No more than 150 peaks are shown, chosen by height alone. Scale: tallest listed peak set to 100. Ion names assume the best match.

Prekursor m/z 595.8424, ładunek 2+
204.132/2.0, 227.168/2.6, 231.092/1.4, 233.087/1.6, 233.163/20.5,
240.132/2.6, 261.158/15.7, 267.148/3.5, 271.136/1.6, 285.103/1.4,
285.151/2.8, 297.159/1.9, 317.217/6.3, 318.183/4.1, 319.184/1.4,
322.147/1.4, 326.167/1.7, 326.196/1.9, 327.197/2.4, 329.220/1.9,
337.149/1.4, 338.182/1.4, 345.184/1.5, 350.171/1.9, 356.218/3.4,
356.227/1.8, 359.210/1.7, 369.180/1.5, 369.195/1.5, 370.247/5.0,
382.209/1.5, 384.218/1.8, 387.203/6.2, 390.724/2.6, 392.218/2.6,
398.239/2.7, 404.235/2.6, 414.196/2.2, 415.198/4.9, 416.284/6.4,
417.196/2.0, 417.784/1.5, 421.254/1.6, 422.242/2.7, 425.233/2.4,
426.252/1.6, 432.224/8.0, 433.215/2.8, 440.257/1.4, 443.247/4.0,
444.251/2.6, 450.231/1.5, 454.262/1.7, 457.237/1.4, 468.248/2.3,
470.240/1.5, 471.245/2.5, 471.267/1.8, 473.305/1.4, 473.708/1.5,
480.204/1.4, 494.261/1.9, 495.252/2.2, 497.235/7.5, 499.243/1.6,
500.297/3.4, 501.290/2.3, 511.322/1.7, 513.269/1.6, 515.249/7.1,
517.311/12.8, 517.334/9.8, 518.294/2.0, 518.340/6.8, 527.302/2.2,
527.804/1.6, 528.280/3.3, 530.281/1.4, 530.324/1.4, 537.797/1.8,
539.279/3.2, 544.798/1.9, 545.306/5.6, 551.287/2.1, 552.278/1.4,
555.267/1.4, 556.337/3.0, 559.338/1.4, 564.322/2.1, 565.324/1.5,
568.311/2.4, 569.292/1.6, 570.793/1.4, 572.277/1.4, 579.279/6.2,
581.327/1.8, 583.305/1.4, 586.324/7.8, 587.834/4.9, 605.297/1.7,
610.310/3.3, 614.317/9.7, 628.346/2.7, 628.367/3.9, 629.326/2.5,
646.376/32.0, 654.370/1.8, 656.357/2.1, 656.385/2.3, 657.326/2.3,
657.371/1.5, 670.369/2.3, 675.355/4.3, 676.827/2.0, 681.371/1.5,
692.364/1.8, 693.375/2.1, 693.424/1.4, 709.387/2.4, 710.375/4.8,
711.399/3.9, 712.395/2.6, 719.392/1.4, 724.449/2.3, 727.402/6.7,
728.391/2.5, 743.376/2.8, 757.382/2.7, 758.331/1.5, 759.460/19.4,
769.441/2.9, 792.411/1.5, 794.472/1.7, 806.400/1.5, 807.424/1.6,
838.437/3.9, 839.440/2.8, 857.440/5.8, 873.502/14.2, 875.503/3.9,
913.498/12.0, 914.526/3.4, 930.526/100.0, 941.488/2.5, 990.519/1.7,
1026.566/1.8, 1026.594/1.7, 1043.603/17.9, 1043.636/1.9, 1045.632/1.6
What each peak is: 204.132 y2 +GK, 317.217 y3 +I, 416.284 y4 +V, 517.334 y5 +T, 646.376 y6 +E, 759.460 y7 +I, 873.502 y8 +N, 930.526 y9 +G, 1043.603 y10 +L, 261.158 b2 +FL, 318.183 b3 +G, 432.224 b4 +N, 545.306 b5 +I, 628.367 y6-H2O, 913.498 y9-NH3, 1026.594 y10-NH3, 415.198 b4-NH3, 527.302 b5-H2O, 528.280 b5-NH3, 657.326 b6-NH3, 757.382 b7-H2O, 857.440 b8-NH3, 1026.566 b10-H2O, 233.163 a2, 517.311 a5, 398.239 internal LGNI, 414.196 internal GNIE, 443.247 internal IETV, 319.184 b3 M+1, 518.340 y5 M+1
Putative IDs:
  FLGNIETVIGK [0.99]
Mods: none
Molecular formula: C55H91N13O16
Calculated mass: 1189.6707 Da
Precursor error: -0.4 ppm
Share of listed intensity explained: 53%
Protein: Tryptophan halogenase superfamily protein (CCNA_01831, A0A0H3C7I5)
Residues: 470-480
Protein's organism: Caulobacter vibrioides
Order not fixed by the main ion series: G10-K11

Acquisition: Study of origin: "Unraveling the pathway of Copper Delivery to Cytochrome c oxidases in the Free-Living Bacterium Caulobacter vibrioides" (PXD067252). The material is from Caulobacter vibrioides NA1000. Digest: trypsin. Acquisition was done on timsTOF Pro.